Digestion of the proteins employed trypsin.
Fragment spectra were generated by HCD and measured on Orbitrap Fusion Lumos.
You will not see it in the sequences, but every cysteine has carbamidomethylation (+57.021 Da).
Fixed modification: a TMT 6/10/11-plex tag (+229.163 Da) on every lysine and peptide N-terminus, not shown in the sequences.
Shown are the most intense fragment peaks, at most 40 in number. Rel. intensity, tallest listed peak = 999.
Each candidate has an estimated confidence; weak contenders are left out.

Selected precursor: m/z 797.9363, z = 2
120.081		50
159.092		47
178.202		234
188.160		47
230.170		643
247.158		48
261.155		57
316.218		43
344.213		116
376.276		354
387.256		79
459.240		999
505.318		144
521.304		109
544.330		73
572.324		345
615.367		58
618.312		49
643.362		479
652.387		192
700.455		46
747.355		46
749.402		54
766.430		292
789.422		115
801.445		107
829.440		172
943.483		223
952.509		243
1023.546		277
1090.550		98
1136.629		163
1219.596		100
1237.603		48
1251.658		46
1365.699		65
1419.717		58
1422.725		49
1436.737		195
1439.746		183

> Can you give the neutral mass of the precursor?
1593.858 Da, obtained as 2 × (m/z − 1.00728).

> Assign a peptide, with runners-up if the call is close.
NDIAWNFEK - almost certain, 99%

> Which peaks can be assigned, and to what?
imm. F at 120.081; imm. W at 159.092; intact tag at 230.170; a1 at 316.218; b1 at 344.213; y1 at 376.276; b2 at 459.240; y2 at 505.318; a3 at 544.330; b3 at 572.324; a4 at 615.367; b4 at 643.362; y3 at 652.387; y4-NH3 at 749.402; y4 at 766.430; parent-NH3 2+ at 789.422; a5 at 801.445; b5 at 829.440; b6 at 943.483; y5 at 952.509; y6 at 1023.546; b7 at 1090.550; y7 at 1136.629; b8 at 1219.596; y8 at 1251.658

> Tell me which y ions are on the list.
y1, y2, y3, y4, y5, y6, y7 and y8.

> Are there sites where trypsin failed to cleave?
No.

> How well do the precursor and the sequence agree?
Calculation gives m/z 797.9351, hence an error of +1.5 ppm.

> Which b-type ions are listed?
b1, b2, b3, b4, b5, b6, b7 and b8.